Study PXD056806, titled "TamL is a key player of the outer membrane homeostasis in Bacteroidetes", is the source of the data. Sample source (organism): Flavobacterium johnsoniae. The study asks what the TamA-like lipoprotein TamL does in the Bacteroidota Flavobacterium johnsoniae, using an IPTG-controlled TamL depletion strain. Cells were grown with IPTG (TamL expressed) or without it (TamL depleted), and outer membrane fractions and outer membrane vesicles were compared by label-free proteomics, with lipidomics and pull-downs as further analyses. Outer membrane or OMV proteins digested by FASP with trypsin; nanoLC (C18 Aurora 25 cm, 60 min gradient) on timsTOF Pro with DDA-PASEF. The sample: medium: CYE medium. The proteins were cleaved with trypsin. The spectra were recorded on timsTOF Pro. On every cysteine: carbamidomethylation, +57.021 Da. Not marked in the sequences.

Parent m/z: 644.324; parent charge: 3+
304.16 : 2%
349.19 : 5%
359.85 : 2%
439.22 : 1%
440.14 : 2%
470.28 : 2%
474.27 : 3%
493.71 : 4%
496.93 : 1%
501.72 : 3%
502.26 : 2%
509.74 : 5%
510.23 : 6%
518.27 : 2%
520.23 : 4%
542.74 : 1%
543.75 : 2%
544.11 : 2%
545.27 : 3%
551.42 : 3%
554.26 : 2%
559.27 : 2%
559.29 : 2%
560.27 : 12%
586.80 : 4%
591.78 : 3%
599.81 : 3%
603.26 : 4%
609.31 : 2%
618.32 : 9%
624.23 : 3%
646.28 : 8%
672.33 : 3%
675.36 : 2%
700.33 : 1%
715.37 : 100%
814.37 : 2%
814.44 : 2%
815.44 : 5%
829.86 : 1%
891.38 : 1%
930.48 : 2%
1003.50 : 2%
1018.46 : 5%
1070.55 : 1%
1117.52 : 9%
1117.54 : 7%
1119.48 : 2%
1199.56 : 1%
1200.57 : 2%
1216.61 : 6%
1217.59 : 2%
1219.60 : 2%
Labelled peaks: 304.16 y2, 474.27 y4, 618.32 y6, 715.37 y7, 814.44 y8, 1018.46 b9, 509.74 b9++, 1117.52 b10, 559.27 b10++, 1216.61 b11, 349.19 y7-H2O++, 1199.56 b11-NH3, 599.81 b11-H2O++, 470.28 int. NNLK, 1200.57 b11-NH3 M+1
Ranking:
  GFNNLKNDDVVPGSGLER (prob. 0.90)
Modified residues: none
Formula: C82H131N25O29
Calculated monoisotopic mass: 1929.9545 Da
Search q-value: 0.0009
Taxon: Flavobacterium johnsoniae
Observed mass: 1929.950 Da
Residues the ladder does not order: G1-D9, G13-S14, G15-L16, E17-R18